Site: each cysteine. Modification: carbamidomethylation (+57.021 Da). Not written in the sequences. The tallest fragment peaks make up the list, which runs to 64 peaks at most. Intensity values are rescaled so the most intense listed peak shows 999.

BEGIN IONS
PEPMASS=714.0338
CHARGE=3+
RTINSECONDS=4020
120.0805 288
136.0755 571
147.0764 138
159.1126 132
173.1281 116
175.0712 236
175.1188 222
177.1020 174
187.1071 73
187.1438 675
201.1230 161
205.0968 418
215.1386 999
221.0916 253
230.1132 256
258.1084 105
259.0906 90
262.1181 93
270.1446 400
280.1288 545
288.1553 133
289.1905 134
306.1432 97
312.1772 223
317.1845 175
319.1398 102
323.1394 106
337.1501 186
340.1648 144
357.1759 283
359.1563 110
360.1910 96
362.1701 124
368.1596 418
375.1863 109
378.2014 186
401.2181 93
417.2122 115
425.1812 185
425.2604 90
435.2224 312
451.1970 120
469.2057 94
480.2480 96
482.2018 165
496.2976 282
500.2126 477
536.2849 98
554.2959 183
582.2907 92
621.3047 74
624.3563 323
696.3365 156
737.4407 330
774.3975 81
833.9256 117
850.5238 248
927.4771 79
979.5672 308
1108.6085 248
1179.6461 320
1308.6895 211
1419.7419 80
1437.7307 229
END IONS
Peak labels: {"175.12": "y1", "312.18": "y2", "425.26": "y3", "496.30": "y4", "624.36": "y5", "737.44": "y6", "850.52": "y7", "979.57": "y8", "1108.61": "y9", "1179.65": "y10", "1308.69": "y11", "1437.73": "y12", "833.93": "y14++", "175.07": "b2", "288.16": "b3", "375.19": "b4", "774.40": "y13-H2O++", "270.14": "b3-H2O", "357.18": "b4-H2O", "147.08": "a2", "359.16": "int TQE"}
Peptide candidates:
#1 SSLSVTQEEAEELLQALHR (99%)
Explained intensity: 34% | Protein match: COMM domain-containing protein 9 (COMMD9, Q9P000) | Residues: 48-66 | Measured neutral mass: 2139.080 Da | Stretches of unproven order: T6-Q7

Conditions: This one is from Homo sapiens. Sample details: clinical group: histologically normal; time: adult; material: monocytes; extract: basic reversed-phase peptide fractionation; method: basic reversed-phase fractionation, LTQ Orbitrap Elite; fraction: 13. For these spectra the fragmentation method was HCD.